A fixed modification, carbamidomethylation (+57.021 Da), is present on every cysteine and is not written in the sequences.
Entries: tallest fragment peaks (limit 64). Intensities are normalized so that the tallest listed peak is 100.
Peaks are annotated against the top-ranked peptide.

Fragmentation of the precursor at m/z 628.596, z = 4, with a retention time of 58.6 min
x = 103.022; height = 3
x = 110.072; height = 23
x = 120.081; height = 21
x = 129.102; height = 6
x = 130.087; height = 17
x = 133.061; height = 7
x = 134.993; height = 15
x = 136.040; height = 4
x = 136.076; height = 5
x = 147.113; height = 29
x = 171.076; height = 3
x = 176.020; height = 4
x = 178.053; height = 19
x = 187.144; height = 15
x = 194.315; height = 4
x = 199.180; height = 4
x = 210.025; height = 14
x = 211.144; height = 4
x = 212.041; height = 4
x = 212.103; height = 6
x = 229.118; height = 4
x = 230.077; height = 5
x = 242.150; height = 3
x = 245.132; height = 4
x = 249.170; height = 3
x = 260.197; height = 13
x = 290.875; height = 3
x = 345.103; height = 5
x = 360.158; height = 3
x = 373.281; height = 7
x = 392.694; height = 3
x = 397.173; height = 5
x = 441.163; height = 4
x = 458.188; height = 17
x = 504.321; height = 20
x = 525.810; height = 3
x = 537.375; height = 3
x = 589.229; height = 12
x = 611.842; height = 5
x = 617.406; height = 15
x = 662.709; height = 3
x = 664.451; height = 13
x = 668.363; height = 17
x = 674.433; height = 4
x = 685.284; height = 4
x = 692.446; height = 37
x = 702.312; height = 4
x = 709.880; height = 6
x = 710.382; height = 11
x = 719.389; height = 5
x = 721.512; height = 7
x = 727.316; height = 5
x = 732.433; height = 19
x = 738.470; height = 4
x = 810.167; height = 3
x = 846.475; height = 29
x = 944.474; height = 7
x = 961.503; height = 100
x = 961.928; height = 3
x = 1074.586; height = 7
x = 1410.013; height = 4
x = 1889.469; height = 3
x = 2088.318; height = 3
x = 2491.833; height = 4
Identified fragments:
- Imm-H, 110.072
- a1+, 129.102
- y1-NH3+, 130.087
- Imm-Y, 136.076
- y1+, 147.113
- y3++, 187.144
- int(LD), 229.118
- int(DN), 230.077
- int(IM), 245.132
- y2+, 260.197
- int(DND), 345.103
- int(DIM), 360.158
- y3+, 373.281
- int(LDND), 458.188
- y4+, 504.321
- y5+, 617.406
- b11-H2O++, 710.382
- b11++, 719.389
- y6+, 732.433
- y7+, 846.475
- y8-NH3+, 944.474
- y8+, 961.503
- y9+, 1074.586
Peptide matches:
* [+43.0058]-IIRHPKYNRDTLDNDIMLIK (confidence 90%)
Mods: carbamylation on the N-terminus | Formula: C110H183N33O32S | Theoretical neutral mass: 2510.3428 Da | Intensity explained: 56%

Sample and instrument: Organism: Homo sapiens. Conditions of this sample: strain: U2OS; material: cells; method: Q Exactive HF; fraction: F5. The digestion used trypsin. Precursor fragmentation: HCD.